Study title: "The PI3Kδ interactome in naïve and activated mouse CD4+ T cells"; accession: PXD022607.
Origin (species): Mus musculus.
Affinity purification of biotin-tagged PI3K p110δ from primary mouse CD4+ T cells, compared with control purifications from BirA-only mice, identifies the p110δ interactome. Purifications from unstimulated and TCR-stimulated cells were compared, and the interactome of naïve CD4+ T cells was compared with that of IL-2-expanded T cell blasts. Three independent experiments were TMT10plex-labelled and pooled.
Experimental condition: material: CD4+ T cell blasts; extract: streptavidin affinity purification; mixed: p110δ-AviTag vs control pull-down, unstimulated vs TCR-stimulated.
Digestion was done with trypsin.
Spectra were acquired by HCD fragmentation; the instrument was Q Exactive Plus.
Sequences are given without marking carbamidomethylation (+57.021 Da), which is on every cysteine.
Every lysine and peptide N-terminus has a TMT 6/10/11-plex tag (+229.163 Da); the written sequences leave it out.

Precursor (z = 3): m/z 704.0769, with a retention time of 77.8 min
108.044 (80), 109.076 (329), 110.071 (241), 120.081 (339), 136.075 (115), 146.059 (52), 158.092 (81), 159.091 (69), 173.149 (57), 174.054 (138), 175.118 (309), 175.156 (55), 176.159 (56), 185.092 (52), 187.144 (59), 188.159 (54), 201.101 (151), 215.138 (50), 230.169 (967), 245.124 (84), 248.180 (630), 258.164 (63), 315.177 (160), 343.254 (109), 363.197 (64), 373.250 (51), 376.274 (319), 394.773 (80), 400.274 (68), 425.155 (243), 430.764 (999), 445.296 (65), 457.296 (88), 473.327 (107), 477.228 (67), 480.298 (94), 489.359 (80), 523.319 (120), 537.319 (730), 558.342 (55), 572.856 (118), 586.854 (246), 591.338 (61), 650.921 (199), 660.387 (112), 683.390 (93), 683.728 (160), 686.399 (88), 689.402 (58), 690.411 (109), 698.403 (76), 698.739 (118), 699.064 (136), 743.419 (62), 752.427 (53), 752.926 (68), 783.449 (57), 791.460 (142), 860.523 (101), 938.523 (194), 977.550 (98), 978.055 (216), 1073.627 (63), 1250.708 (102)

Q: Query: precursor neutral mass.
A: The calculation (m/z − 1.00728) × 3 returns 2109.209 Da.

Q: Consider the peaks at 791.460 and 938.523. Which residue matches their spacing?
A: The gap comes to 147.063. The residue that fits is phenylalanine (F), residue mass 147.068.

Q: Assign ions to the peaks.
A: 175.118 [y1 +R], 363.197 [y3 +TS], 690.411 [y6 +TIL], 791.460 [y7 +T], 938.523 [y8 +F], 1250.708 [y11 +VNV], 373.250 [b3^2 +KGT], 860.523 [b4 +D], 430.764 [b4^2], 480.298 [b5^2 +V], 1073.627 [b6 +N], 537.319 [b6^2], 586.854 [b7^2 +V], 660.387 [b8^2 +F], 158.092 [y1-17], 245.124 [y2-17], 752.427 [b10-18^2], 752.926 [b10-17^2], 698.403 [precursor-17^3], 120.081 [imm F], 230.169 [tag ion], 698.739 [precursor-17^3 isotope]

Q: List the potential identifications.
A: KGTDVNVFTTILTSR
Estimated probability: 0.99
Lower-ranked matches: n/a

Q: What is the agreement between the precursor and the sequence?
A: Against the calculated m/z of 704.0806, the error is -5.2 ppm.

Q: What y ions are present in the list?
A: y1, y3, y6, y7, y8 and y11.

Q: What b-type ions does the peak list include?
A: b3, b4, b5, b6, b7 and b8.

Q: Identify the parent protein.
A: Annexin A1 (Anxa1, P10107), residues 214 to 228.